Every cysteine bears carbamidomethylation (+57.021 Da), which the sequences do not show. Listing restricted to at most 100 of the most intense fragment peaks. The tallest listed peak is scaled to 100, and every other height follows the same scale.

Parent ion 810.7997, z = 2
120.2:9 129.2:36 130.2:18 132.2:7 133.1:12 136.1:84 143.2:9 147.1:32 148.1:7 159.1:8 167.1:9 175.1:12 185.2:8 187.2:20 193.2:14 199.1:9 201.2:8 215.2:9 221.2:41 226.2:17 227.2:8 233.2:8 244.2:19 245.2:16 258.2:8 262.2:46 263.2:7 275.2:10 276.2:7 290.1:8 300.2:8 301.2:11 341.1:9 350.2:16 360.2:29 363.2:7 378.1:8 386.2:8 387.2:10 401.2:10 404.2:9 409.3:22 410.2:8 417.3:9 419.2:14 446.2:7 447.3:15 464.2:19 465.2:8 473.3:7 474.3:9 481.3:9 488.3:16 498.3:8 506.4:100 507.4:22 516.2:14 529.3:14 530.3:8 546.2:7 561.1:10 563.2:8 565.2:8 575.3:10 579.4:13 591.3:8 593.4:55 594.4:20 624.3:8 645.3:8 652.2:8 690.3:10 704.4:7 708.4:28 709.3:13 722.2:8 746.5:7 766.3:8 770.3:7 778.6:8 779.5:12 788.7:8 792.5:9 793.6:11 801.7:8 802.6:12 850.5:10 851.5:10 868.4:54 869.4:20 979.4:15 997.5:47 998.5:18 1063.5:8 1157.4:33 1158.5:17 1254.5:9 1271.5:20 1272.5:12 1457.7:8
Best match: YGENCECDSPFDK
Match probability: 0.99
Modified residues: only the fixed ones
Molecular formula: C66H93N17O27S2
Precursor mass error: -1.2 ppm
Matched intensity: 53%
Backbone bonds with an ion: 11 of 12
Source protein: Integrin beta (A0A913WWA3)
Residues: 378-390
Protein's organism: Exaiptasia diaphana
Measured neutral mass: 1619.585 Da
Order taken from the database: Y1-G2
Fragment assignments: y1 +K 147.1, y2 +D 262.2, y3 +F 409.3, y4 +P 506.4, y5 +S 593.4, y6 +D 708.4, y7 +C 868.4, y8 +E 997.5, y9 +C 1157.4, y9++ 579.4, y10 +N 1271.5, b2 +YG 221.2, b3 +E 350.2, b4 +N 464.2, b5 +C 624.3, y1-H2O 129.2, y2-H2O 244.2, y4-H2O 488.3, y5-H2O 575.3, y8-H2O 979.4, y10-NH3 1254.5, b4-H2O 446.2, b4-NH3 447.3, a2 193.2, immonium F 120.2, y3 13C 410.2, b4 13C 465.2, y4 13C 507.4, y5 13C 594.4, y6 13C 709.3, y7 13C 869.4, y8 13C 998.5, y9 13C 1158.5, y10 13C 1272.5

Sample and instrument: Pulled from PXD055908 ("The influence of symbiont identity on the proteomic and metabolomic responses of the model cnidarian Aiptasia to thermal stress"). Species: Exaiptasia diaphana. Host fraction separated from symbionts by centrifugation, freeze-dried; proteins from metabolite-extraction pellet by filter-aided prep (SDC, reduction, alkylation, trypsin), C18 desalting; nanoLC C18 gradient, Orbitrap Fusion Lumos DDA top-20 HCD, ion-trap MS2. The sample: material: host tissue fraction (symbionts removed). Digested with trypsin. Instrument used: Orbitrap Fusion Lumos. Fragmentation used: HCD. Fragment m/z values are accurate only to about 0.5.